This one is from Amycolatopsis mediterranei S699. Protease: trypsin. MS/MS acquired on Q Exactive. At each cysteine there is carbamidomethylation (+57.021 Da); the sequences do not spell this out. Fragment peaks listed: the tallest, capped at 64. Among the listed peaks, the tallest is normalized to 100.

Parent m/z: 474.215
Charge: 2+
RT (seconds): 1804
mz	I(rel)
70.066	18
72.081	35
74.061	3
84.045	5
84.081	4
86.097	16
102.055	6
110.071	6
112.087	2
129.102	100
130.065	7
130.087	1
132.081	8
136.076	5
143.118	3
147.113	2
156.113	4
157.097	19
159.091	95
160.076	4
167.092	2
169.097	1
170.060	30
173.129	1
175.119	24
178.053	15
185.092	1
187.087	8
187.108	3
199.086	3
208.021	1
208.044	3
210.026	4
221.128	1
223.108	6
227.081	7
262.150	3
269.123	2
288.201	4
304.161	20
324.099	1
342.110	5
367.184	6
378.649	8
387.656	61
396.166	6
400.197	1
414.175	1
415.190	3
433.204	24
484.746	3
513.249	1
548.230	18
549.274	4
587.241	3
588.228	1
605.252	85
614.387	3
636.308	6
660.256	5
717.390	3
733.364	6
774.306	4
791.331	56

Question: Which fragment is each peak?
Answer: y1 = 175.119, y2 = 304.161, y3 = 433.204, y4 = 548.230, y5 = 605.252, y6 = 791.331, y6 2+ = 396.166, b2 = 157.097, b4 = 400.197, y3-H2O = 415.190, y5-H2O = 587.241, y5-NH3 = 588.228, y6-NH3 = 774.306, y6-NH3 2+ = 387.656, a2 = 129.102, imm(V) = 72.081, imm(E-H2O) = 84.045, imm(E) = 102.055, imm(R-NH3) = 112.087, imm(W) = 159.091

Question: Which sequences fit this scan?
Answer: GVWGDEER (prob. 0.99)

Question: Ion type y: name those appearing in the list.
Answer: y1, y2, y3, y4, y5 and y6.

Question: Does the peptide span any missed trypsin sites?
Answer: Zero missed sites.

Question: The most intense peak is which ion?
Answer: Peak m/z 129.102 -> a2: the first 2 residues (GV), charge 1+, minus CO.

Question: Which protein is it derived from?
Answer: Acetyl-coenzyme A synthetase (acsA, A0A9R0P7A7), residues 483 to 490.